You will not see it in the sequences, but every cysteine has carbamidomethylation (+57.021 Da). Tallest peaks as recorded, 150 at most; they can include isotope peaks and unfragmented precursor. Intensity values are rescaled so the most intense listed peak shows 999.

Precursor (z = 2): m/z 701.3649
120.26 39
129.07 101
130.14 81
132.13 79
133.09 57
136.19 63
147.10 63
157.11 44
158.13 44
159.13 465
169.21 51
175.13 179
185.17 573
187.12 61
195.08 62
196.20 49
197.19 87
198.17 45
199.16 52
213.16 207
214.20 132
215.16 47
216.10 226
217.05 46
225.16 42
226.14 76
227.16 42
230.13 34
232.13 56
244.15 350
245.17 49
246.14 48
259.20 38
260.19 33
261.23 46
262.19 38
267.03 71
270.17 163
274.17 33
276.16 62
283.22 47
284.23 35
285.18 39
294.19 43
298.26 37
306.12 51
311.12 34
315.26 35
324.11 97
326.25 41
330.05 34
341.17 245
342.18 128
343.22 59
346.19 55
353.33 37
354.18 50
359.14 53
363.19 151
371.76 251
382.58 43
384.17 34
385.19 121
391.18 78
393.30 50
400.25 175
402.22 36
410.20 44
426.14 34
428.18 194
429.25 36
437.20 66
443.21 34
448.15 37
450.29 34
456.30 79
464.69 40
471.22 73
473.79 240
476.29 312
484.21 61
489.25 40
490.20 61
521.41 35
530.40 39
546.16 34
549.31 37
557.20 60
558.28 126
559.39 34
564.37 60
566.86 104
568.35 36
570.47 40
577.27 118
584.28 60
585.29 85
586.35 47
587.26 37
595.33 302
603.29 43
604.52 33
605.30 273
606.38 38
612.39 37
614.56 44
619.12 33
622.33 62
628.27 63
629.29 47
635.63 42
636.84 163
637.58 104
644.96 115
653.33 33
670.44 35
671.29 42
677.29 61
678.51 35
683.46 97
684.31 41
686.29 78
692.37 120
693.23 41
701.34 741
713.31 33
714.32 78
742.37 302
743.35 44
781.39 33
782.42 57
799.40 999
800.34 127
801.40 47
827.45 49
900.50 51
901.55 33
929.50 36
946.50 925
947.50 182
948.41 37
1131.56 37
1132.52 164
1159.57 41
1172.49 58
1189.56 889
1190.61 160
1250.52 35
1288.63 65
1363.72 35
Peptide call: LVGWFGHELSTR, very strong
Elemental formula: C65H96N18O17
Error: -3.4 ppm
Intensity explained: 53%
Cleavages seen: 11 of 11
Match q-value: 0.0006
Source protein: Kynureninase (KYNU, Q16719)
Position in protein: 302-313
Organism: Homo sapiens
Neutral mass: 1400.715 Da
Termini: one end was not made by the enzyme
Peak assignments: 799.40 (y(7)), 946.50 (y(8)), 1189.56 (y(10)), 185.17 (a(2)), 159.13 (W immonium), 476.29 (y(4)), 595.33 (y(10)^2), 742.37 (y(6)), 605.30 (y(5)), 371.76 (y(6)^2), 473.79 (y(8)^2), 213.16 (b(2)), 428.18 (a(4)), 947.50 (y(8)+i), 175.13 (y(1)), 400.25 (y(7)^2), 1132.52 (y(9)), 270.17 (b(3)), 1190.61 (y(10)+i), 363.19 (y(3)), 800.34 (y(7)+i), 692.37 (parent-18^2), 644.96 (y(11)^2), 566.86 (y(9)^2), 585.29 (b(5)-18), 456.30 (b(4)), 1288.63 (y(11)), 195.08 (b(2)-18), 276.16 (y(2)), 1172.49 (y(10)-17), 782.42 (y(7)-17), 346.19 (y(3)-17), 157.11 (y(1)-18), 743.35 (y(6)+i), 603.29 (b(5)), 606.38 (y(5)+i), 781.39 (y(7)-18)

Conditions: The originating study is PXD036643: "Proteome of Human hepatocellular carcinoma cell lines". Species: Homo sapiens. Sample conditions: run type: fraction series; strain: HCCLM3; material: cultured cells; health: hepatocellular carcinoma; medium: DMEM with 10% fetal bovine serum; extract: whole-cell lysate tryptic peptides, high-pH reversed-phase fractionated; fraction: 1. Digestion enzyme: trypsin. Recorded with HCD fragmentation (instrument: Q Exactive HF). Expect fragment mass errors of up to 0.5 m/z.